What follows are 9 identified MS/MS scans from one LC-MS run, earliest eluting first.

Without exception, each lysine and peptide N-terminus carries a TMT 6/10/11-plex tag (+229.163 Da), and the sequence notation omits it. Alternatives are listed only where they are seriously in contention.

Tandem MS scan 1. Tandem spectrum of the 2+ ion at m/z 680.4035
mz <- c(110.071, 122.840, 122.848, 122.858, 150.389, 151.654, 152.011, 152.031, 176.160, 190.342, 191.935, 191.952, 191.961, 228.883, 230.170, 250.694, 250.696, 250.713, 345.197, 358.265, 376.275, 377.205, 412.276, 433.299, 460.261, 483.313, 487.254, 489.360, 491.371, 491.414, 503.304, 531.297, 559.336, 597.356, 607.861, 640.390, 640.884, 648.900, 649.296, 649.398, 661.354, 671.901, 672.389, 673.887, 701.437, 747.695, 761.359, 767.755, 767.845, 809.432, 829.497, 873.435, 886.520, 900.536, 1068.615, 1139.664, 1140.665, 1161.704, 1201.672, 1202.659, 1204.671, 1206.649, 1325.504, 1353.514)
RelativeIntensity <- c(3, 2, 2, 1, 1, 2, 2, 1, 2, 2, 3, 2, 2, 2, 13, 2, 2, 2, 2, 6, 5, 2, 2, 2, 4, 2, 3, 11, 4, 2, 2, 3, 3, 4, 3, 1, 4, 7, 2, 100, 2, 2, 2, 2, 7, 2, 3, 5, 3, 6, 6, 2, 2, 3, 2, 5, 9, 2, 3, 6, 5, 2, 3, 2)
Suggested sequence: TEAPGELGK [strong]
Mods: only the fixed ones
Calculated monoisotopic mass: 1358.7811 Da
Source protein: Glutathione peroxidase (CYJ91_04915, A0A0E3CPV1)
Species: Lacticaseibacillus rhamnosus
Fragment annotation: 376.275 y1, 433.299 y2, 829.497 y6, 900.536 y7, 460.261 b2, 531.297 b3, 358.265 y1-H2O, 503.304 a3, 230.170 cleaved tag

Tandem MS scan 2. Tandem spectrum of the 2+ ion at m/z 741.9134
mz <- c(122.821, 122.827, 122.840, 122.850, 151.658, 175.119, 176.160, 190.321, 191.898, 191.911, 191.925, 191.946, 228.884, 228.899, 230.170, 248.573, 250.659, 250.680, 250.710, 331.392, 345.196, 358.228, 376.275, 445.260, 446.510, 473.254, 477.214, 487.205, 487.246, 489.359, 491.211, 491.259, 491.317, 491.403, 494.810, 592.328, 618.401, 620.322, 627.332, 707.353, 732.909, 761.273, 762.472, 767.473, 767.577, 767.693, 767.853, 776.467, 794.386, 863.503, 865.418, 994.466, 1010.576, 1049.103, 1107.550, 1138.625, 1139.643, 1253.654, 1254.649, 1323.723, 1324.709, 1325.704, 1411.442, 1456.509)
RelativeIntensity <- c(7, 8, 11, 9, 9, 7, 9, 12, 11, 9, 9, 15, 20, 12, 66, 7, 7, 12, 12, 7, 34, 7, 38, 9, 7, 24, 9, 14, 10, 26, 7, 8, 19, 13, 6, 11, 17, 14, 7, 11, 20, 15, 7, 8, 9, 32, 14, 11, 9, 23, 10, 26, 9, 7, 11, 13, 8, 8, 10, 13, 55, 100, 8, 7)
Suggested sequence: DQFSSAELK [very strong]
Mods: only the fixed ones
Calculated monoisotopic mass: 1481.8132 Da
Fragment annotation: 376.275 y1, 489.359 y2, 618.401 y3, 776.467 y5, 863.503 y6, 1010.576 y7, 1138.625 y8, 345.196 b1, 473.254 b2, 620.322 b3, 707.353 b4, 794.386 b5, 865.418 b6, 994.466 b7, 1107.550 b8, 445.260 a2, 592.328 a3, 732.909 precursor-H2O++, 230.170 cleaved tag

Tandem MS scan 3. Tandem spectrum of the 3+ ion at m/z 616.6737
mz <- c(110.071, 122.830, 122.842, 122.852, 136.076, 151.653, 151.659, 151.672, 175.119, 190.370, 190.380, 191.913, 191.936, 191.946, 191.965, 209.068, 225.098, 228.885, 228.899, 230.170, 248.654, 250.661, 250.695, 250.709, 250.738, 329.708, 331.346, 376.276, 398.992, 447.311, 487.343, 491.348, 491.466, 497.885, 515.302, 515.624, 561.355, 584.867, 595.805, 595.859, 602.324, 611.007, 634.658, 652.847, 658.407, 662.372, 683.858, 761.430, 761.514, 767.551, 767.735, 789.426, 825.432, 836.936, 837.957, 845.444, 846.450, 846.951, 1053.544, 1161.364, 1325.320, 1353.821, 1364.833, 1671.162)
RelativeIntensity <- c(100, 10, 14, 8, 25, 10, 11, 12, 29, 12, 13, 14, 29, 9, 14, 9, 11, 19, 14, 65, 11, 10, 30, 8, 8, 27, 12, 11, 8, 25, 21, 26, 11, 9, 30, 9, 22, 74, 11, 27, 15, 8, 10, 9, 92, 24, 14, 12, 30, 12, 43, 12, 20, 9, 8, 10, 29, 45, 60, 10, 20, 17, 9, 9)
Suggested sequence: VADFYLDHPNAK [very strong]
Mods: only the fixed ones
Calculated monoisotopic mass: 1846.9983 Da
Fragment annotation: 376.276 y1, 447.311 y2, 561.355 y3, 658.407 y4, 329.708 y4++, 515.302 b3, 662.372 b4, 825.432 b5, 1053.544 b7, 595.805 b8++, 110.071 imm H, 136.076 imm Y, 230.170 cleaved tag

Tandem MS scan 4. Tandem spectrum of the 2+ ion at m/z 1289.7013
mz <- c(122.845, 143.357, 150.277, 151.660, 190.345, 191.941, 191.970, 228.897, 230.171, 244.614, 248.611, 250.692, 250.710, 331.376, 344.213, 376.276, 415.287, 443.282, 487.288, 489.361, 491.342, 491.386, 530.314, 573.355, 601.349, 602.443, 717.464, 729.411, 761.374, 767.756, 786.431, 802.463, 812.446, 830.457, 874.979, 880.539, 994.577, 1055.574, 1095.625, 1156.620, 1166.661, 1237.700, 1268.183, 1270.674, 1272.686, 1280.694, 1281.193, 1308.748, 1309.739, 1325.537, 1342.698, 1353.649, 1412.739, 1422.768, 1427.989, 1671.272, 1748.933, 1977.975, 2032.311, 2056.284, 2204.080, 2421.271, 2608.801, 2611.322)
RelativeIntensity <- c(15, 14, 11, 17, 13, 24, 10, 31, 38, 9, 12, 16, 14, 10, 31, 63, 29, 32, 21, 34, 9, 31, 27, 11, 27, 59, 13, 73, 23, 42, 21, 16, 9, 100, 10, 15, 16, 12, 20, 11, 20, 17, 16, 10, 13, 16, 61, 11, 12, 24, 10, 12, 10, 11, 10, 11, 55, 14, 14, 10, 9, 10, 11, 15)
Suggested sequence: NVSAQTPQTNAAATNYDILK [very strong]
Mods: only the fixed ones
Calculated monoisotopic mass: 2577.3804 Da
Source protein: Cell cycle protein GpsB (gpsB, A0A0E3CN75)
Species: Lacticaseibacillus rhamnosus
Fragment annotation: 376.276 y1, 489.361 y2, 602.443 y3, 717.464 y4, 880.539 y5, 994.577 y6, 1095.625 y7, 1166.661 y8, 1237.700 y9, 1308.748 y10, 1422.768 y11, 1748.933 y14, 874.979 y14++, 344.213 b1, 443.282 b2, 530.314 b3, 601.349 b4, 729.411 b5, 830.457 b6, 1055.574 b8, 1156.620 b9, 1270.674 b10, 1412.739 b12, 812.446 b6-H2O, 415.287 a2, 573.355 a4, 802.463 a6, 1280.694 precursor-H2O++, 1281.193 precursor-NH3++, 230.171 cleaved tag

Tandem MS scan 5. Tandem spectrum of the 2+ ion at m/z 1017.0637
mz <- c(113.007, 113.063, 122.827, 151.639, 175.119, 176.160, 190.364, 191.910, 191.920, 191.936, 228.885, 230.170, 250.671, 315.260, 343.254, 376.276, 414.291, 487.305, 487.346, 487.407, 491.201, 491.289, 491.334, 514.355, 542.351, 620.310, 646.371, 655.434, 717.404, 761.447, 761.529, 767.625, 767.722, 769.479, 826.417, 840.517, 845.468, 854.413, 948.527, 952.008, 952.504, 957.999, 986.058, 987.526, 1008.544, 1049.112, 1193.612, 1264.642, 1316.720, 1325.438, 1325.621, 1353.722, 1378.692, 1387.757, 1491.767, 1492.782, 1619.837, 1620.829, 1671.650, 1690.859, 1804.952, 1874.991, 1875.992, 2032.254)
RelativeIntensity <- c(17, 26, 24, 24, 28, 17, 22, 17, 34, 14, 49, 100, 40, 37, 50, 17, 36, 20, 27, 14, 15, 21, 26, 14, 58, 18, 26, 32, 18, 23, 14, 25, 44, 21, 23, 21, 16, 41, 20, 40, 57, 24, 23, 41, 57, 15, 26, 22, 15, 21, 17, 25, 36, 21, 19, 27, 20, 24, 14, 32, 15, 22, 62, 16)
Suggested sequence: LAQLNAGQYQAPIFNR [very strong]
Mods: only the fixed ones
Calculated monoisotopic mass: 2032.1057 Da
Fragment annotation: 175.119 y1, 646.371 y5, 717.404 y6, 845.468 y7, 1008.544 y8, 1193.612 y10, 1264.642 y11, 1378.692 y12, 1491.767 y13, 1619.837 y14, 1690.859 y15, 343.254 b1, 414.291 b2, 542.351 b3, 655.434 b4, 769.479 b5, 840.517 b6, 1316.720 b10, 1387.757 b11, 315.260 a1, 514.355 a3, 230.170 cleaved tag, 1492.782 y13 M+1, 1620.829 y14 M+1

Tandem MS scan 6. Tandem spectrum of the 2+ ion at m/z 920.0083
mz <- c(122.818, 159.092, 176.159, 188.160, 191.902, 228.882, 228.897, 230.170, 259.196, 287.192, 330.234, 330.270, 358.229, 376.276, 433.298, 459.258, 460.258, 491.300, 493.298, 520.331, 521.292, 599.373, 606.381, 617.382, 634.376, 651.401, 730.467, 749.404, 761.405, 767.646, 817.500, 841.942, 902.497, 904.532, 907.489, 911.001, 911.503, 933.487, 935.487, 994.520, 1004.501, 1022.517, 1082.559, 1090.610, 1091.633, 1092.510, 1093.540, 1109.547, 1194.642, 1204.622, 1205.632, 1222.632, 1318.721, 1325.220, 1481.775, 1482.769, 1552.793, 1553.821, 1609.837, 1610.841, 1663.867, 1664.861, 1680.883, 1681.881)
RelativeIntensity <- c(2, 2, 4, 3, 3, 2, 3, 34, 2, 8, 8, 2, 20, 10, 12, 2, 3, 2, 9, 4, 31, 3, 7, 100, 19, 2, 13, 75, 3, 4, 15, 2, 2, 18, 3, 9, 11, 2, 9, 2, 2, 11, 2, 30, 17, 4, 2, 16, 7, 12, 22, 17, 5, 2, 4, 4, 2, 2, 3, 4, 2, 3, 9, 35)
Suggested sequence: GAYIDWSSLPSGK [very strong]
Mods: only the fixed ones
Calculated monoisotopic mass: 1837.9980 Da
Fragment annotation: 376.276 y1, 433.298 y2, 520.331 y3, 617.382 y4, 730.467 y5, 817.500 y6, 904.532 y7, 1090.610 y8, 1205.632 y9, 1318.721 y10, 1481.775 y11, 287.192 b1, 358.229 b2, 521.292 b3, 634.376 b4, 749.404 b5, 935.487 b6, 1022.517 b7, 1109.547 b8, 1222.632 b9, 599.373 y4-H2O, 1004.501 b7-H2O, 1204.622 b9-H2O, 259.196 a1, 330.234 a2, 493.298 a3, 606.381 a4, 907.489 a6, 994.520 a7, 1194.642 a9, 911.001 precursor-H2O++, 159.092 imm W, 230.170 cleaved tag, 911.503 precursor-H2O++ M+1, 1482.769 y11 M+1

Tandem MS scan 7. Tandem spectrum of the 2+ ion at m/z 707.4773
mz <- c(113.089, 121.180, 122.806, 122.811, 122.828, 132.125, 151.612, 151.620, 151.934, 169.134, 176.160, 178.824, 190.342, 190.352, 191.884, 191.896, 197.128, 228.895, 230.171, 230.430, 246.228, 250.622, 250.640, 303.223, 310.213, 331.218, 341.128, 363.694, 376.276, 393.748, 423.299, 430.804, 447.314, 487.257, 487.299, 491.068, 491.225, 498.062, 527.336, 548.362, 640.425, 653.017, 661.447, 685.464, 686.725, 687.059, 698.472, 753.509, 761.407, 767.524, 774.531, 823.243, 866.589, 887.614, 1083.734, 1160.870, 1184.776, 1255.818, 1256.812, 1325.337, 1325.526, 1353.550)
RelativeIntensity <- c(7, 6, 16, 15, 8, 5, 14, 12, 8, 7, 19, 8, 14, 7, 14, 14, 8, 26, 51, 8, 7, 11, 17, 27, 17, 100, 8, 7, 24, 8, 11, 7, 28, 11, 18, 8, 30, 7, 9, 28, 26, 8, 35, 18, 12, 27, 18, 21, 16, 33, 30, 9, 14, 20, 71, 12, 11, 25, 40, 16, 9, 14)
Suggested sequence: TPVLILTAK [very strong]
Mods: only the fixed ones
Calculated monoisotopic mass: 1412.9372 Da
Fragment annotation: 376.276 y1, 447.314 y2, 548.362 y3, 661.447 y4, 774.531 y5, 887.614 y6, 1083.734 y8, 331.218 b1, 527.336 b3, 640.425 b4, 753.509 b5, 866.589 b6, 303.223 a1, 698.472 precursor-H2O++, 310.213 int(PVL), 423.299 int(PVLI), 230.171 cleaved tag

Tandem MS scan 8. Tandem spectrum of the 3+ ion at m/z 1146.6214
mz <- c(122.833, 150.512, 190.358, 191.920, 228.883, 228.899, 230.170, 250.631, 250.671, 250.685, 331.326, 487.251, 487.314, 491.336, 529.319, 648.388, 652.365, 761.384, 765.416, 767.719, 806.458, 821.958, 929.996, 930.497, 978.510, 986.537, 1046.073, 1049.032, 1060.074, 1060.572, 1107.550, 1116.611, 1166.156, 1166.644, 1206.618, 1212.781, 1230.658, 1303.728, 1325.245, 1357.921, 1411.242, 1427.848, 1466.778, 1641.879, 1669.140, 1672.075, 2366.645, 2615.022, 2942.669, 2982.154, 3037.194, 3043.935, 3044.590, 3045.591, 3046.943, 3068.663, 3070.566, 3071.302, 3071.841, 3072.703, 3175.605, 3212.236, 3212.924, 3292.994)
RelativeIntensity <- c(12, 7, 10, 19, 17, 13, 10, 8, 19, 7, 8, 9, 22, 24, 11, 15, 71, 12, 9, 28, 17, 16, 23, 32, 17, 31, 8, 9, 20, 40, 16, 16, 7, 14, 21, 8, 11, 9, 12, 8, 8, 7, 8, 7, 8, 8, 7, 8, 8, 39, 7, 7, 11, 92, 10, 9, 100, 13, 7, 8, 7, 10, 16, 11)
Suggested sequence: LADNTSKDPEISELFIVEGDSAGGSAK [strong]
Mods: only the fixed ones
Calculated monoisotopic mass: 3436.8182 Da
Source protein: DNA gyrase subunit B (gyrB, A0AAP8J1P1)
Species: Lacticaseibacillus rhamnosus
Fragment annotation: 648.388 y5, 806.458 y7, 978.510 y9, 1107.550 y10, 1206.618 y11, 1466.778 y13, 529.319 b3, 1303.728 b8, 652.365 b8++, 765.416 b10++, 821.958 b11++, 929.996 b13++, 986.537 b14++, 1060.074 b15++, 1116.611 b16++, 1166.156 b17++, 1230.658 b18++, 230.170 cleaved tag, 930.497 b13++ M+1, 1060.572 b15++ M+1

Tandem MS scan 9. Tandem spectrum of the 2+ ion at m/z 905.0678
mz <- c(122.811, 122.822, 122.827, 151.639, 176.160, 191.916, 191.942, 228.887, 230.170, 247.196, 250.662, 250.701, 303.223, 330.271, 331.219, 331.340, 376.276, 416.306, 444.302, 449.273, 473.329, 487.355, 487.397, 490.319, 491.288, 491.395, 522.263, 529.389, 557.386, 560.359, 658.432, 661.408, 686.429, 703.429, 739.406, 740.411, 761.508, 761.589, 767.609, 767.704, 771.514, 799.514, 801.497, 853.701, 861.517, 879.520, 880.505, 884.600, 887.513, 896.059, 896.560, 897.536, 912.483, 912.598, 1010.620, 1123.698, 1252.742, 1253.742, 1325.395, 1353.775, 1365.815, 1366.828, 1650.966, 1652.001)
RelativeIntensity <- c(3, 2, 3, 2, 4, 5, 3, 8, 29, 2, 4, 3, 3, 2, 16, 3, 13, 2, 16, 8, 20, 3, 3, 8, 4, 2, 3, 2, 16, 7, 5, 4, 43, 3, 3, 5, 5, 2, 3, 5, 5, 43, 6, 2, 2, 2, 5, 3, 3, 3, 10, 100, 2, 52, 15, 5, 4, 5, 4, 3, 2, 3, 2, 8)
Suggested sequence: TLLEILPPNVNK [very strong]
Mods: only the fixed ones
Calculated monoisotopic mass: 1808.1177 Da
Fragment annotation: 376.276 y1, 490.319 y2, 703.429 y4, 897.536 y6, 449.273 y6++, 1010.620 y7, 1123.698 y8, 1252.742 y9, 331.219 b1, 444.302 b2, 557.386 b3, 686.429 b4, 799.514 b5, 912.598 b6, 880.505 y6-NH3, 303.223 a1, 416.306 a2, 529.389 a3, 658.432 a4, 771.514 a5, 884.600 a6, 896.059 precursor-H2O++, 896.560 precursor-NH3++, 230.170 cleaved tag, 1253.742 y9 M+1

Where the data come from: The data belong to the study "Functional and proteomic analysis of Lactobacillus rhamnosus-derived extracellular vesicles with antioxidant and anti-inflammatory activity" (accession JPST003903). Sample: Lacticaseibacillus rhamnosus. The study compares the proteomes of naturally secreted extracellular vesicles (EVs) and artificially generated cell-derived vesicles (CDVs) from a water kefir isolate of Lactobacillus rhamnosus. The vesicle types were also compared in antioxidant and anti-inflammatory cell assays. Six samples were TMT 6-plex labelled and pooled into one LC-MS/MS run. The sample: strain: BS-Pro-8 (KCTC 15876BP); material: bacterial vesicles (extracellular vesicles and cell-derived vesicles, pooled); method: TMT 6-plex, nano-LC C18, Orbitrap Exploris 480; tmt channels: extracellular vesicles and cell-derived vesicles. The protease here was trypsin. The fragments were produced by HCD.